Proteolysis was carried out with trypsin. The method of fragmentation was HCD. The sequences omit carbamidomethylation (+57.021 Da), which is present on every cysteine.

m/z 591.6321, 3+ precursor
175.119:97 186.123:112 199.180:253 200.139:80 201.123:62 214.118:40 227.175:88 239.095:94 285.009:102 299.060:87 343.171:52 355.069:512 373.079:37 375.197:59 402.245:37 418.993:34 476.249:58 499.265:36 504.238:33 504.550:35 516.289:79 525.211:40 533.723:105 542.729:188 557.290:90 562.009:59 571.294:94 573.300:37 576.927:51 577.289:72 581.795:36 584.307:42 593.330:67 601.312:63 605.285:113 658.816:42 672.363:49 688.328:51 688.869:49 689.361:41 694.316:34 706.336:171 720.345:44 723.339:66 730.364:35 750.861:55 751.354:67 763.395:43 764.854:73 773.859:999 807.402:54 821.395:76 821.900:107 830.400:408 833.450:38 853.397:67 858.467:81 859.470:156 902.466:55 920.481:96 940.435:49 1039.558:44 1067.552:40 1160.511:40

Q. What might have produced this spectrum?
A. ILTERGYN(+0.98)FTTTAER
Est. probability: 0.99

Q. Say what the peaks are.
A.
773.859	y13++
830.400	y14++
199.180	a2
821.900	y14-H2O++ iso1
175.119	y1
227.175	b2
821.395	y14-H2O++
764.854	y13-H2O++
577.289	y5
723.339	y12++
375.197	y3
476.249	y4
807.402	y7-H2O
343.171	ERG internal
940.435	y8
658.816	y11++
1160.511	y10
833.450	b7